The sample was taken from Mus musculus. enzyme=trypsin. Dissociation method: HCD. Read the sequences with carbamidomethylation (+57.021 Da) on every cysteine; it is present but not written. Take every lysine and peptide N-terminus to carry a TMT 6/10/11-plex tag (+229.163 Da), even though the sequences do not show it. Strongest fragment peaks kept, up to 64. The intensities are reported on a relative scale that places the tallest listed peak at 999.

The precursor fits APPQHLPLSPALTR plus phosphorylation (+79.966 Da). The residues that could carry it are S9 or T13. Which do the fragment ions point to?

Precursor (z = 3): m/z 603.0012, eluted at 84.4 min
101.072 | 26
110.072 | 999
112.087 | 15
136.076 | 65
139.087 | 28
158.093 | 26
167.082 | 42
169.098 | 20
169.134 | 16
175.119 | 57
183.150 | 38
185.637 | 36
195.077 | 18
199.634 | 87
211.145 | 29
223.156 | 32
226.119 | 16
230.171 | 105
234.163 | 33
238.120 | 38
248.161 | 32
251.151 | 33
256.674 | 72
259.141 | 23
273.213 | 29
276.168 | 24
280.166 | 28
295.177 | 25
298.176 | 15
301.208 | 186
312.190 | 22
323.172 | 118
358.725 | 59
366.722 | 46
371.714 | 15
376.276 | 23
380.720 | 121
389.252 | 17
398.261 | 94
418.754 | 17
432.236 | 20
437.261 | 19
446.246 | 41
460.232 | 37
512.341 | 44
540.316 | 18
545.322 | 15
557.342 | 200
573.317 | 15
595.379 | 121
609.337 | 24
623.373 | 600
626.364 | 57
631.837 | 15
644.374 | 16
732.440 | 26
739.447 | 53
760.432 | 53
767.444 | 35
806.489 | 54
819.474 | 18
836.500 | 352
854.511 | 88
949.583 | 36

APPQHLPLS[Phospho]PALTR, modified at S9. ion(s): y2 at 276.168, y3 at 389.252 and y5 at 557.342 | fits: S9 | does not fit: T13.

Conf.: very strong, 99%
Peak assignments: {"101.072": "Imm-Q", "110.072": "Imm-H", "112.087": "Imm-R-NH3", "158.093": "y1-NH3", "169.098": "internal-PA", "175.119": "y1", "183.150": "internal-LP-CO", "211.145": "internal-LP", "223.156": "internal-HL-CO", "226.119": "internal-PQ", "230.171": "whole tag", "251.151": "internal-HL", "259.141": "y2-NH3", "273.213": "a1", "276.168": "y2", "301.208": "b1", "323.172": "internal-PPQ", "371.714": "b5-H2O^2", "380.720": "b5^2", "389.252": "y3", "398.261": "b2", "418.754": "y8-H3PO4^2", "437.261": "b6^2", "460.232": "internal-PPQH", "540.316": "y5-NH3", "557.342": "y5", "573.317": "internal-PPQHL", "595.379": "a4", "623.373": "b4", "626.364": "y6-H3PO4", "732.440": "a5", "739.447": "y7-H3PO4", "760.432": "b5", "836.500": "y8-H3PO4", "949.583": "y9-H3PO4"}